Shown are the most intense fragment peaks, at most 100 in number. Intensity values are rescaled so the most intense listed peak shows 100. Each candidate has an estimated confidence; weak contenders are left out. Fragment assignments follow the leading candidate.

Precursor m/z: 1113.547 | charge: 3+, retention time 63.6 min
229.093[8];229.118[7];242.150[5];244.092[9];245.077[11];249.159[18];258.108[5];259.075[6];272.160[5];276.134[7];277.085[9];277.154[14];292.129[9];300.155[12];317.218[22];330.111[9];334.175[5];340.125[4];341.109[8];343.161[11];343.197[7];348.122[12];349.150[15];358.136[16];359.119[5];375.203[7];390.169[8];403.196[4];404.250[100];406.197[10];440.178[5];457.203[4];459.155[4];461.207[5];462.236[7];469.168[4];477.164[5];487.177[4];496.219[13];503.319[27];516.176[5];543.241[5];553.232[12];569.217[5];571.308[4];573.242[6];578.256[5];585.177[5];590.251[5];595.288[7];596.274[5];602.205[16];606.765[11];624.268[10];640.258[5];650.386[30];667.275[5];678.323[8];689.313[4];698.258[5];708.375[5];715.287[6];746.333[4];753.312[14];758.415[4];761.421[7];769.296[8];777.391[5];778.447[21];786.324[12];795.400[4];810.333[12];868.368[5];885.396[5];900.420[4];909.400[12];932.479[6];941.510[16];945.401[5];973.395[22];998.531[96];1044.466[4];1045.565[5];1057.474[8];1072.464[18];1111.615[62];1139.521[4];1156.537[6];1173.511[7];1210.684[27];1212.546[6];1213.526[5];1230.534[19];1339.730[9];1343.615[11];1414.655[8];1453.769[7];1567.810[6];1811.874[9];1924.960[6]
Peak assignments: 317.218 is y3 +LGK; 404.250 is y4 +S; 503.319 is y5 +V; 650.386 is y6 +F; 778.447 is y7 +Q; 941.510 is y8 +Y; 998.531 is y9 +G; 1111.615 is y10 +I; 1210.684 is y11 +V; 1339.730 is y12 +E; 1453.769 is y13 +N; 1567.810 is y14 +N; 1811.874 is y16 +DE; 1924.960 is y17 +L; 277.154 is b2 +YL; 406.197 is b3 +E; 553.232 is b4 +M[+15.9949]; 624.268 is b5 +A; 753.312 is b6 +E; 810.333 is b7 +G; 973.395 is b8 +Y; 1072.464 is b9 +V; 1173.511 is b10 +T; 1230.534 is b11 +G; 1343.615 is b12 +I; 1414.655 is b13 +A; 761.421 is y7-NH3; 689.313 is b6-CH4SO; 746.333 is b7-CH4SO; 909.400 is b8-CH4SO; 249.159 is a2; 596.274 is a5; 945.401 is a8; 1044.466 is a9; 229.093 is int NN; 229.118 is int LD; 242.150 is int GIA; 244.092 is int EN; 245.077 is int DE; 258.108 is int AEG; 259.075 is int EM[+15.9949]-H2O; 272.160 is int TGI; 276.134 is int QF; 277.085 is int EM[+15.9949]; 292.129 is int YQ; 300.155 is int ALD; 330.111 is int EM[+15.9949]A-H2O; 334.175 is int IGY; 340.125 is int ENN-H2O; 341.109 is int DEN-H2O; 343.161 is int NEV; 343.197 is int TGIA; 348.122 is int EM[+15.9949]A; 349.150 is int GYQ; 358.136 is int ENN; 359.119 is int DEN; 375.203 is int QFV; 390.169 is int LEM[+15.9949]; 457.203 is int NNEV; 461.207 is int LEM[+15.9949]A; 462.236 is int IGYQ; 477.164 is int EM[+15.9949]AE; 487.177 is int ENNE; 496.219 is int GYQF
Peptide candidates: {"YLEM[+15.9949]AEGYVTGIALDENNEVIGYQFVSLGK": "almost certain"}
Elemental formula: C150H228N34O50S
Monoisotopic mass: 3337.6064 Da
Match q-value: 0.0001
Protein: NIF system FeS cluster assembly NifU N-terminal domain-containing protein (RIL182_01791, C7GFG2)
Stretches of unproven order: Y1-L2, D15-E16, L28-K30

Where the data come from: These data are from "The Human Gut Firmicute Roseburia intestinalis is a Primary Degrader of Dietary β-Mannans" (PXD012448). The sample comes from Roseburia intestinalis L1-82. Sample details: strain: L1-82; genome: PRJNA30005; medium: YCFA with 0.5% glucose; time: mid-exponential phase. Proteins were cut into peptides with trypsin. Spectra were recorded on Q Exactive using HCD fragmentation.